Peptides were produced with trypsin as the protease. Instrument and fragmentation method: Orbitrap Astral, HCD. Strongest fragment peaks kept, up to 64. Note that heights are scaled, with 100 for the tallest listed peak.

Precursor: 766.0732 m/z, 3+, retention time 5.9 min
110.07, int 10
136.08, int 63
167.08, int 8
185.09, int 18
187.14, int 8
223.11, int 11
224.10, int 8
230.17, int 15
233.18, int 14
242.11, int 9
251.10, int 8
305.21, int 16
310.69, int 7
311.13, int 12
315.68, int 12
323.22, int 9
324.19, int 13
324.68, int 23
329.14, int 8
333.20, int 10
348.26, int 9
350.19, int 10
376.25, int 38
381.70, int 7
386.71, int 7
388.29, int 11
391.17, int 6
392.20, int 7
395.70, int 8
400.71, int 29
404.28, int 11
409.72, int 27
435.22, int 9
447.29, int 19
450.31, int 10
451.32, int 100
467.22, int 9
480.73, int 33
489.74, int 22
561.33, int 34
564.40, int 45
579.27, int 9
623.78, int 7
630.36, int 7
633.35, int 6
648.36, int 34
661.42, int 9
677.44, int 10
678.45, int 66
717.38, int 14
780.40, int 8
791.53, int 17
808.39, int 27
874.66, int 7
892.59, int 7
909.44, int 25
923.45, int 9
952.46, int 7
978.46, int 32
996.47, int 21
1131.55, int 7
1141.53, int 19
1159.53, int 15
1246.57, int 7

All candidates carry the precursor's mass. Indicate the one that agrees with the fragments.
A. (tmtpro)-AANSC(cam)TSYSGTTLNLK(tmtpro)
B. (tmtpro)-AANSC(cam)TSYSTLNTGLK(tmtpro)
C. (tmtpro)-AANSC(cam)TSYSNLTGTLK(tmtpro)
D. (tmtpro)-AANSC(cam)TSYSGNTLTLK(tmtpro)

A, peptide (tmtpro)-AANSC(cam)TSYSGTTLNLK(tmtpro). Count the b and y ions that match: 14 for A, 11 for B, 11 for C and 11 for D.

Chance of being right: 99%
Peak assignments: y1 (451.32), y2 (564.40), y3 (678.45), y4 (791.53), y5 (892.59), b1 (376.25), b2 (447.29), b3 (561.33), b4 (648.36), b5 (808.39), b6 (909.44), b7 (996.47), b8 (1159.53), b9 (1246.57), y3-NH3 (661.42), b4-H2O (630.36), b7-H2O (978.46), b8-H2O (1141.53), a1 (348.26), a5 (780.40), a8 (1131.55), int SY-CO (223.11), int SY (251.10), imm. Y (136.08), cleaved tag (305.21)